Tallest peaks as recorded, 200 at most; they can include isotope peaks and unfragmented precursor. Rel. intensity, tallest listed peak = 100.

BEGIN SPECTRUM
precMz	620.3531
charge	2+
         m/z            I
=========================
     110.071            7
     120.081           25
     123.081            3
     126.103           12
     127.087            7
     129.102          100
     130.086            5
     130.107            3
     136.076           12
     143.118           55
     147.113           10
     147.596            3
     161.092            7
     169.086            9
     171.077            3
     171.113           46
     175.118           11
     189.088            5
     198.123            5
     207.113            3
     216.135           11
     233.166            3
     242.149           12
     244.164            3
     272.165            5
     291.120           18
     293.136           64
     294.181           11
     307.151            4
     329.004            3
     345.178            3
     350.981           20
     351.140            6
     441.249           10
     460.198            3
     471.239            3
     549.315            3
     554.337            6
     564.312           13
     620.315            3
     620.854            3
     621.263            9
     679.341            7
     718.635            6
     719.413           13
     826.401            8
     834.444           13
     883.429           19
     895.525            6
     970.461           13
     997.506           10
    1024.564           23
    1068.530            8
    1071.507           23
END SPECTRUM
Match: SKEDILLFFK [99%]
Molecular formula: C60H94N12O16
Calculated mass: 1238.6911 Da
Mass error: +0.5 ppm
Share of listed intensity explained: 32%
Bond coverage: 7 of 9
Neutral mass: 1238.692 Da
Residues whose order the peaks leave open: S1-K2
What each peak is: y(1)-18 at 129.102, Imm-F at 120.081, y(8) at 1024.564, b(2) at 216.135, y(2) at 294.181, y(1) at 147.113, y(3) at 441.249, y(7) at 895.525, y(4) at 554.337, y(1)-17 at 130.086, b(2)-18 at 198.123, b(3) at 345.178, y(1)-18 isotope at 130.107, b(4) at 460.198

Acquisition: Sampled organism(s): Brachypodium distachyon. Protease: trypsin. For these measurements the instrument was Q Exactive HF. These are deconvoluted peaks, so an ion of higher charge, the precursor included, can appear at its 1+ m/z.